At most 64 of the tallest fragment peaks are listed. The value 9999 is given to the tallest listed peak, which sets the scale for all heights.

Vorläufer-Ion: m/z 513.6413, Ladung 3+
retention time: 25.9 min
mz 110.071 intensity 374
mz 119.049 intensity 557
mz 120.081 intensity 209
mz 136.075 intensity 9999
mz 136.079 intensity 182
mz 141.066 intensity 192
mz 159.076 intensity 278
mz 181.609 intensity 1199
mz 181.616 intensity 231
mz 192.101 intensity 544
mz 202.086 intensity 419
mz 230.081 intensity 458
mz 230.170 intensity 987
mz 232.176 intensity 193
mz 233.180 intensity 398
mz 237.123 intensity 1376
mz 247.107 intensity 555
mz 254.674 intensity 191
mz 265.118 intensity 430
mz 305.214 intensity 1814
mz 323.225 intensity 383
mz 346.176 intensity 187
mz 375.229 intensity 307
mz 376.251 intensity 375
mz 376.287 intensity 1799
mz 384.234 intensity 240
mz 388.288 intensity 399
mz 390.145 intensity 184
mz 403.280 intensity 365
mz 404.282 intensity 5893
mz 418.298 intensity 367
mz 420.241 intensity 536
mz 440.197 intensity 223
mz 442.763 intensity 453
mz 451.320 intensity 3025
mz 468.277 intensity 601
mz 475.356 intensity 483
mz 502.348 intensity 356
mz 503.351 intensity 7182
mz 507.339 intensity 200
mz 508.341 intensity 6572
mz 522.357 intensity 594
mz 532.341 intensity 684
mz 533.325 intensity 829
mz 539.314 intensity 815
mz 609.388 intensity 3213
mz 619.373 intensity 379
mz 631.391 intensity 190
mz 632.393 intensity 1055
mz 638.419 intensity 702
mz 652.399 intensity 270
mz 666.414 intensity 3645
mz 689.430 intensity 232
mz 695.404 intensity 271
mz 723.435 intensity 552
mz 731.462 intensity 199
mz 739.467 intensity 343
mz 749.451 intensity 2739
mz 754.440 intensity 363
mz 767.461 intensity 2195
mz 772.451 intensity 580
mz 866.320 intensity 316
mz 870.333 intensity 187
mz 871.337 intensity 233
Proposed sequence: [+304.2071]-VVYTYTGK[+304.2071]
Confidence: very strong, 99%
Mods: a TMTpro tag on the N-terminus and a TMTpro tag on K8
Chemical formula: C60[13C]14H117N11[15N]4O19
Precursor error: +1.3 ppm
Explained intensity: 75%
Backbone bonds with an ion: 7 of 7
Protein: Cleavage and polyadenylation specificity factor subunit 6 (CPSF6, Q16630)
Location: 72-79
Organism: Homo sapiens
Observed mass: 1537.902 Da
Termini: one end was not made by the enzyme
Order not shown by the fragments: none
Labelled peaks: y(1) +K[+304.2071] at 451.320, y(2) +G at 508.341, y(2) 2+ at 254.674, y(3) +T at 609.388, y(4) +Y at 772.451, b(1) +[+304.2071]-V at 404.282, b(2) +V at 503.351, b(3) +Y at 666.414, b(4) +T at 767.461, y(4)-H2O at 754.440, b(4)-H2O at 749.451, a(1) at 376.287, a(2) at 475.356, a(3) at 638.419, a(4) at 739.467, internal TG-H2O at 141.066, internal TG at 159.076, internal YT-CO at 237.123, internal YT-H2O at 247.107, internal YT at 265.118, imm. Y at 136.075, tag ion at 305.214

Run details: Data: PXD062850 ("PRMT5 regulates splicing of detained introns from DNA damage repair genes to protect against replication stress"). Material from Homo sapiens was analysed. Conditions of this sample: material: Merkel cell carcinoma cells. The sample was digested using trypsin. Data were collected with HCD fragmentation on Orbitrap Eclipse.